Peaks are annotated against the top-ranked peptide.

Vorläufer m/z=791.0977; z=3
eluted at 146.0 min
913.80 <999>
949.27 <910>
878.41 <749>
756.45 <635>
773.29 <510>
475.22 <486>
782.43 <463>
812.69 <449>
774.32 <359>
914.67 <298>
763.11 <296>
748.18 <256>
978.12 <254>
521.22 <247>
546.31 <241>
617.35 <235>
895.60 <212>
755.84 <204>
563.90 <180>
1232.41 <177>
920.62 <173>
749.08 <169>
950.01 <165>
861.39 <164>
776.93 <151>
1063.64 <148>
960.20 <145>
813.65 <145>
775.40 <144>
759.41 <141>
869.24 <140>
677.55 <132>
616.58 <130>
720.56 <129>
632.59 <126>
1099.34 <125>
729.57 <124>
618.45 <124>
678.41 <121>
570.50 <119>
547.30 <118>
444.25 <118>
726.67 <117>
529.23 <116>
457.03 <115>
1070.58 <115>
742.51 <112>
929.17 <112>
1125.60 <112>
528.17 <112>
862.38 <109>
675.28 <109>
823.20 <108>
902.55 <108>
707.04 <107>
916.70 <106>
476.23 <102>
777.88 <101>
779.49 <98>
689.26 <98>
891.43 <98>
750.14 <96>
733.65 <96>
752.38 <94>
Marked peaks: 475.22 -> y5, 546.31 -> y6 +A, 617.35 -> y7 +A, 748.18 -> y8 +M, 861.39 -> y9 +L, 755.84 -> b12++, 812.69 -> b13++ +L, 878.41 -> b14++ +M, 913.80 -> b15++ +A, 949.27 -> b16++ +A, 1063.64 -> b19++ +GDG, 1099.34 -> b20++ +A, 529.23 -> y6-NH3, 476.23 -> y5 isotope, 618.45 -> y7 isotope, 862.38 -> y9 isotope
Candidate: (+229.16)-ALLLTNTLGC(+125.05)GVLMAAGDGAR - 0.90
PTMs: a TMT 6/10/11-plex tag on the N-terminus and N-ethylmaleimide on C10
Theoretical neutral mass: 2370.2602 Da
Precursor error: +4.7 ppm
Share of listed intensity explained: 40%
Bonds covered: 7 of 20
From protein: Mpv17-like protein 2 (Mpv17l2, Q8VIK2)
Order not fixed by the main ion series: A1-V12, G17-G19

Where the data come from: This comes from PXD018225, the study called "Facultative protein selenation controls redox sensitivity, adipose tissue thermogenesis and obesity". Species sampled: Mus musculus. Digest: trypsin. Acquired on LTQ Orbitrap Velos with CID. The fragment scans are low resolution (about ±0.5 m/z).